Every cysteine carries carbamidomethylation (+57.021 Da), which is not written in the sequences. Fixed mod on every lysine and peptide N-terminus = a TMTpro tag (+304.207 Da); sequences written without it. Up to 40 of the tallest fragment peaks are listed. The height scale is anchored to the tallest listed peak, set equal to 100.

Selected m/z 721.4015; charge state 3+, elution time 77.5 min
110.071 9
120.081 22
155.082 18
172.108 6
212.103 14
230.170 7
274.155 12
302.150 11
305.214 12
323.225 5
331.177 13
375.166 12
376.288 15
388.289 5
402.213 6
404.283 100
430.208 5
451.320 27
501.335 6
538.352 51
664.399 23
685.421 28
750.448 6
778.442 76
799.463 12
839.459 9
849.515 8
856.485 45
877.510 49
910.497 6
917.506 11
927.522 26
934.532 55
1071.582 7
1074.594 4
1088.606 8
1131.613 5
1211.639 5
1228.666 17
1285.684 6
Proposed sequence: VPYNVGPGFAGNFSK (99%)
Backbone bonds with an ion: 14 of 14; Protein match: Glutamate carboxypeptidase 2 (Folh1, P70627); Organism: Rattus norvegicus; Order not fixed by the main ion series: none
Labelled peaks:
mz,ion
120.08,imm F
155.08,internal GP
212.10,internal GPG
302.15,internal PGF
305.21,intact tag
375.17,internal PYN
376.29,a_1
404.28,b_1
430.21,internal PGFAG
451.32,y_1
501.34,b_2
538.35,y_2
664.40,b_3
685.42,y_3
750.45,a_4
778.44,b_4
799.46,y_4
839.46,y_5-NH3
849.52,a_5
856.49,y_5
877.51,b_5
910.50,y_6-NH3
917.51,b_6-NH3
927.52,y_6
934.53,b_6
1071.58,b_8-NH3
1074.59,y_7
1088.61,b_8
1131.61,y_8
1211.64,y_9-NH3
1228.67,y_9
1285.68,y_10

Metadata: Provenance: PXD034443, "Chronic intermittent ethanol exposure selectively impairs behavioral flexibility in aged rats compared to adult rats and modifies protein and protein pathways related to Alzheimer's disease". Sample source (organism): Rattus norvegicus. Sample details: material: hippocampus; time: aged (70 weeks old at start); tmt mix: ethanol gavage and water gavage rats; fraction: 16. The peptides come from proteins digested with trypsin. Run on Q Exactive HF.